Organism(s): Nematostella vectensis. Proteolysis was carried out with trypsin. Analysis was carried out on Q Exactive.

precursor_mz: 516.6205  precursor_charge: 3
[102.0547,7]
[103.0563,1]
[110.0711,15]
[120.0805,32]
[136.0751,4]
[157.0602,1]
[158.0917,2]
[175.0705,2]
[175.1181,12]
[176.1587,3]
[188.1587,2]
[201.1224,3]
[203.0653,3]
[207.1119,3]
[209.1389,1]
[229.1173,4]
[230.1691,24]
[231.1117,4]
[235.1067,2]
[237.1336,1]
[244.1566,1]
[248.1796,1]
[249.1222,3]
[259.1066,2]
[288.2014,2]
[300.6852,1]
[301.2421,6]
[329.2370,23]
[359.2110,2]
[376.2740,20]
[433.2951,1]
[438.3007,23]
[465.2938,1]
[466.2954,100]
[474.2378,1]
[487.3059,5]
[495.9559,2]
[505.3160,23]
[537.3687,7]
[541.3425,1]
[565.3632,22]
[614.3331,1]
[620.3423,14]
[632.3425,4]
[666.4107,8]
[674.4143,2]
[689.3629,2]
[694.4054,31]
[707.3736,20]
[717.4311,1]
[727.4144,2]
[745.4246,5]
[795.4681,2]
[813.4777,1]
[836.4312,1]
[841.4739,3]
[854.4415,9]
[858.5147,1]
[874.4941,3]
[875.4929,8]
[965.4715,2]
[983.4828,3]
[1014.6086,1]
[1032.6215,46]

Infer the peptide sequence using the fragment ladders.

The neutral mass of the precursor (m/z 516.6205, 3+) is 1546.840 Da.

Beginning at water plus a proton (19.018), read the y ions from the C-terminus:
y1 376.2740: +357.2562 = K(+229.16)
y2 505.3160: +129.0420 = E
y3 620.3423: +115.0263 = D
y4 707.3736: +87.0313 = S
y5 854.4415: +147.0679 = F
y6 983.4828: +129.0413 = E
Spacing between the final y ion and MH+: 564.36 = an unresolved gap

Start at 1.007 (a proton) and follow the b series from the N-terminus:
b1 329.2370: +328.2297 = V with the terminal +229.16
b2 466.2954: +137.0584 = H
b3 565.3632: +99.0678 = V
b4 694.4054: +129.0422 = E
b5 841.4739: +147.0685 = F

(+229.16)-VHVEFSDEK(+229.16) is the matched peptide, and its calculated mass is 1546.840 Da.

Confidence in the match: 0.99
Peak identities: 102.0547 -> immonium E, 103.0563 -> immonium E M+1, 110.0711 -> immonium H, 120.0805 -> immonium F, 175.0705 -> int(SD-CO), 201.1224 -> int(VE-CO), 203.0653 -> int(SD), 207.1119 -> int(FS-CO), 209.1389 -> int(HV-CO), 229.1173 -> int(VE), 230.1691 -> intact tag, 235.1067 -> int(FS), 237.1336 -> int(HV), 244.1566 -> y2-H2O^2, 301.2421 -> a1, 329.2370 -> b1, 376.2740 -> y1, 438.3007 -> a2, 466.2954 -> b2, 487.3059 -> y2-H2O, 505.3160 -> y2, 537.3687 -> a3, 565.3632 -> b3, 620.3423 -> y3, 666.4107 -> a4, 689.3629 -> y4-H2O, 694.4054 -> b4, 707.3736 -> y4, 813.4777 -> a5, 836.4312 -> y5-H2O, 841.4739 -> b5, 854.4415 -> y5, 965.4715 -> y6-H2O, 983.4828 -> y6